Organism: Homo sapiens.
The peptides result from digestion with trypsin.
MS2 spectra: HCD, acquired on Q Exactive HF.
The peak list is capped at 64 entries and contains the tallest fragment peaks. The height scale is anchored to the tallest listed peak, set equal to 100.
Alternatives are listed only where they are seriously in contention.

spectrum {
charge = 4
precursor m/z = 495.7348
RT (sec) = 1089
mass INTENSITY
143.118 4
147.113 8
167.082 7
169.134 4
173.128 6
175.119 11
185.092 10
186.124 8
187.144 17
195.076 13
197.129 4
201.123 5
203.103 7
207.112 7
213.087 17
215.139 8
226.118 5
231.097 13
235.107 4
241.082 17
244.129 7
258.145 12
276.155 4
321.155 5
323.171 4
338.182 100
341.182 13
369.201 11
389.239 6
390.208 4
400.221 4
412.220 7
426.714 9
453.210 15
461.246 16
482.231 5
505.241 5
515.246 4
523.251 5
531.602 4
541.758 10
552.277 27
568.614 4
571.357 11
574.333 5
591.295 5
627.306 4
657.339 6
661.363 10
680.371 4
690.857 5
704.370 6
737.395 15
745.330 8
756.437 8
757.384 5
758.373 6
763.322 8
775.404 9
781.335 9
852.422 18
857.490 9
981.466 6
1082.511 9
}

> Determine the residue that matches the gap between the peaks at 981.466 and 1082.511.
The two peaks differ by 101.045; this matches threonine (T), residue mass 101.048.

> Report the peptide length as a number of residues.
It contains 17 residues.

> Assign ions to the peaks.
internal-VT-CO at 173.13, y1 at 175.12, internal-PD-CO at 185.09, internal-GK at 186.12, internal-VT at 201.12, internal-PD at 213.09, a2 at 231.10, b2-H2O at 241.08, internal-DK at 244.13, y2-NH3 at 321.16, y2 at 338.18, internal-PDK at 341.18, y6^2 at 369.20, internal-DGKV at 400.22, internal-PDKA at 412.22, y7^2 at 426.71, y3 at 453.21, y8-H2O^2 at 482.23, y14^3 at 531.60, y9^2 at 541.76, y4 at 552.28, y10^2 at 591.30, y5 at 680.37, y12^2 at 690.86, y6 at 737.40, b7-H2O at 781.34, y7 at 852.42, y8 at 981.47, y9 at 1082.51

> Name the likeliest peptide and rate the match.
EEEPDKAVTEDGKVDYR
Assignment confidence: confident, 99%

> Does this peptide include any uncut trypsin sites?
2 missed: after K6 and K13.

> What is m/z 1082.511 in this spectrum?
m/z 1082.511 is identified as y9, representing the last 9 residues (TEDGKVDYR), charge 1+.

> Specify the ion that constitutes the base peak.
m/z 338.182 is y2: the last 2 residues (YR), charge 1+.

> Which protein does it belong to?
Pre-mRNA-splicing factor ATP-dependent RNA helicase PRP16 (DHX38, Q92620), residues 484 to 500.